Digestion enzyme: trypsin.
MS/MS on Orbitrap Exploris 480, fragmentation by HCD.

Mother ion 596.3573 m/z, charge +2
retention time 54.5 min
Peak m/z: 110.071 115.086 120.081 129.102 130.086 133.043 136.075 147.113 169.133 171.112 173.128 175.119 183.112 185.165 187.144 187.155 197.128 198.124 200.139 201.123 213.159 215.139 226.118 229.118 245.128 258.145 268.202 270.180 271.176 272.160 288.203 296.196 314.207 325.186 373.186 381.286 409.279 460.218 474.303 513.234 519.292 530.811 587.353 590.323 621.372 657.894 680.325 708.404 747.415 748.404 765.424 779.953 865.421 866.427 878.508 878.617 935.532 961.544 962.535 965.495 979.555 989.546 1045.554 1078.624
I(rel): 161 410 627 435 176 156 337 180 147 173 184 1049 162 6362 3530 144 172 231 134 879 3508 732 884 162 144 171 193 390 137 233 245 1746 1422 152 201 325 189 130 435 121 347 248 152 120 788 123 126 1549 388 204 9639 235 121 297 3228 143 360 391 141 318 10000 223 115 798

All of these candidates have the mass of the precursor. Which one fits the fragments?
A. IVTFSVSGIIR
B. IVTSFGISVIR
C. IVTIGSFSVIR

Option C: IVTIGSFSVIR. Tally of matched b and y ions: 7 for A, 8 for B and 11 for C.

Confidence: 0.99
Ions assigned: 979.555 = y_9; 765.424 = y_7; 185.165 = a_2; 187.144 = int. TI-CO; 213.159 = b_2; 878.508 = y_8; 296.196 = b_3-H2O; 708.404 = y_6; 314.207 = b_3; 175.119 = y_1; 201.123 = int. VT; 1078.624 = y_10; 621.372 = y_5; 215.139 = int. TI; 120.081 = imm(F); 474.303 = y_4; 961.544 = y_9-H2O; 747.415 = y_7-H2O; 530.811 = y_10-H2O 2+; 288.203 = y_2; 272.160 = int. TIG; 748.404 = y_7-NH3; 409.279 = b_4-H2O; 173.128 = int. VT-CO; 171.112 = int. IG; 197.128 = int. TI-H2O; 258.145 = int. IGS; 183.112 = int. VT-H2O; 587.353 = p-H2O 2+; 962.535 = y_9-NH3; 271.176 = y_2-NH3